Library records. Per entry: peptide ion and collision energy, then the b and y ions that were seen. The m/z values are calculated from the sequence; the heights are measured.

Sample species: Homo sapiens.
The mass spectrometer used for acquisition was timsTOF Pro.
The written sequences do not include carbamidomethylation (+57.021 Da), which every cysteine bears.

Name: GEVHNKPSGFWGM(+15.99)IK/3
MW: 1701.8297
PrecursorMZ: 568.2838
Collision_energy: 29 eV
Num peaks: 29
260.197 47 y2
269.124 43 b5 2+
286.140 54 b3
407.232 49 y3
423.199 41 b4
425.214 52 b8 2+
453.725 55 b9 2+
464.254 47 y4
519.758 36 y9 2+
527.259 41 b10 2+
537.242 60 b5
583.805 59 y10 2+
620.299 27 b11 2+
640.826 100 y11 2+
648.810 69 b12 2+
650.333 96 y5
665.337 76 b6
709.356 54 y12 2+
722.327 39 b13 2+
758.890 72 y13 2+
797.401 40 y6
849.421 40 b8
854.423 35 y7
906.443 23 b9
941.455 36 y8
1038.508 28 y9
1053.511 8 b10
1166.603 55 y10
1280.646 24 y11

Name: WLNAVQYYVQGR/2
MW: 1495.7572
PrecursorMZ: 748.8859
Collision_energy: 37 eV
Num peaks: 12
360.199 25 y3
414.214 29 b3
459.267 44 y4
485.251 26 b4
584.319 45 b5
622.331 52 y5
712.378 11 b6
785.394 37 y6
913.453 70 y7
1012.521 34 y8
1083.558 100 y9
1197.601 28 y10

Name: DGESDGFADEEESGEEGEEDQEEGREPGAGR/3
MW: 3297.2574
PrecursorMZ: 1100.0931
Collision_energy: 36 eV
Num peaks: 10
302.098 100 b3
504.157 54 b5
561.179 30 b6
708.247 49 b7
715.319 69 y13 2+
808.351 84 y15 2+
872.872 70 y16 2+
1073.941 27 y20 2+
1138.463 57 y21 2+
1369.550 70 y25 2+